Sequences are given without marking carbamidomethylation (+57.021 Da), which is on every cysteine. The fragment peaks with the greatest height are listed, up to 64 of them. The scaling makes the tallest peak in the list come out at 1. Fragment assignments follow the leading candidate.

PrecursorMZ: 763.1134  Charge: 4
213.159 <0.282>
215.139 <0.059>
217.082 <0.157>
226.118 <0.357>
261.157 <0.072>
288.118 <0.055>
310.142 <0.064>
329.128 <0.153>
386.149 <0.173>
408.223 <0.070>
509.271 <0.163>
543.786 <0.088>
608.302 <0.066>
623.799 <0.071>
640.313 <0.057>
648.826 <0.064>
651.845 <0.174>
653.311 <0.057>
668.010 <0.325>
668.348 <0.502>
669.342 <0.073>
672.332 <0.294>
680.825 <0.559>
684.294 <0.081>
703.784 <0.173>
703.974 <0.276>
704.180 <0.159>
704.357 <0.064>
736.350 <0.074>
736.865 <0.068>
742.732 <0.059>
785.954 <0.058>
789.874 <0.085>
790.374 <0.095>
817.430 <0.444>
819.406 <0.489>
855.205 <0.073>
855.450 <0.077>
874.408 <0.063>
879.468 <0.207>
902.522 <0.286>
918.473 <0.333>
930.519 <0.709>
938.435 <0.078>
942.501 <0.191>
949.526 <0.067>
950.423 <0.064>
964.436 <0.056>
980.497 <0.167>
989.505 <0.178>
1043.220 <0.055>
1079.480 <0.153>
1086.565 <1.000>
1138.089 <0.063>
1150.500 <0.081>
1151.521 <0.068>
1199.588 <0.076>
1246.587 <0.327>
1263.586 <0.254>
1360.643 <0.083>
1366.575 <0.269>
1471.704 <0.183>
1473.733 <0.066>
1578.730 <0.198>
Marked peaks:
261.157: y2
408.223: y3
509.271: y4
672.332: y5
819.406: y6
918.473: y7
989.505: y8
1086.565: y9
543.786: y9²⁺
1246.587: y10
623.799: y10²⁺
1471.704: y12
736.350: y12²⁺
874.408: y23³⁺
213.159: b2
942.501: b10
1578.730: b15
789.874: b15²⁺
288.118: internal SEA
329.128: internal CPA
386.149: internal PQC
653.311: internal PQCPAV
790.374: b15²⁺ iso1
Sequence: VLSEAGSAARFSCNQPQCPAVFYTFNK (99%)
Monoisotopic mass: 3048.4222 Da
Error: +0.7 ppm
Matched intensity: 41%
Bond coverage: 13 of 26
Source protein: Zinc finger protein Rlf (RLF, Q13129)
Residues: 1397-1423
Neutral mass: 3048.424 Da

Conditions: This sample is of Homo sapiens origin. The proteins underwent trypsin digestion. Dissociation method: HCD.